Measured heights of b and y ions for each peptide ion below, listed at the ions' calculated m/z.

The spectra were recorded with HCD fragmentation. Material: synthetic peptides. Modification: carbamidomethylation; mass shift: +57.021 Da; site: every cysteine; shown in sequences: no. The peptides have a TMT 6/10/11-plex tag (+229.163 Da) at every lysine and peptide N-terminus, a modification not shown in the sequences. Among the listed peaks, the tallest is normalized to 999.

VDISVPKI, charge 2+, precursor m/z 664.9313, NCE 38
329.24;180 b1
444.27;549 b2
489.36;30 y2
557.35;150 b3
586.41;999 y3
599.38;150 b7^2
644.38;380 b4
685.48;100 y4
743.45;380 b5
772.51;160 y5
885.60;150 y6
1000.62;110 y7

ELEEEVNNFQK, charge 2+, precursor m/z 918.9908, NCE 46
359.21;999 b1
376.28;250 y1
472.30;350 b2
504.33;80 y2
601.34;440 b3
651.40;30 y3
730.38;340 b4
765.45;20 y4
859.42;240 b5
958.49;40 b6
1072.54;30 b7

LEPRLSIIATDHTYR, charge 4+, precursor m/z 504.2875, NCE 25
175.12;20 y1
288.65;120 y4^2
338.18;30 y2
343.25;10 b1
346.16;30 y5^2
363.23;10 b4^2
396.69;40 y6^2
432.20;20 y7^2
439.23;100 y3
463.29;10 b6^2
472.30;450 b2
514.95;999 y13^3
519.83;110 b7^2
525.97;50 b12^3
559.66;10 b13^3
576.29;50 y4
576.37;80 b8^2
611.89;90 b9^2
662.41;20 b10^2
691.32;30 y5
719.93;130 b11^2
792.36;20 y6
863.40;10 y7

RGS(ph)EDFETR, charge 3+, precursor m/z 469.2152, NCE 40
175.12;559 y1
193.64;100 b1^2
222.15;120 b2^2
276.17;999 y2
276.64;30 y4^2
305.65;40 b3^2
386.27;50 b1
405.21;290 y3
427.68;180 b5^2
501.22;30 b6^2
552.28;440 y4
565.74;30 b7^2
667.30;170 y5
796.35;50 y6

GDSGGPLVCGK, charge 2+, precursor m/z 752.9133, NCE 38
287.19;156 b1
376.28;250 y1
402.22;999 b2
433.30;531 y2
489.25;250 b3
546.27;281 b4
593.33;999 y3
603.29;562 b5
692.40;375 y4
700.35;156 b6
805.48;62 y5
813.43;749 b7
902.53;281 y6
912.50;562 b8
959.55;156 y7
1016.58;156 y8
1072.53;156 b9
1103.61;375 y9
1129.55;62 b10
1218.64;31 y10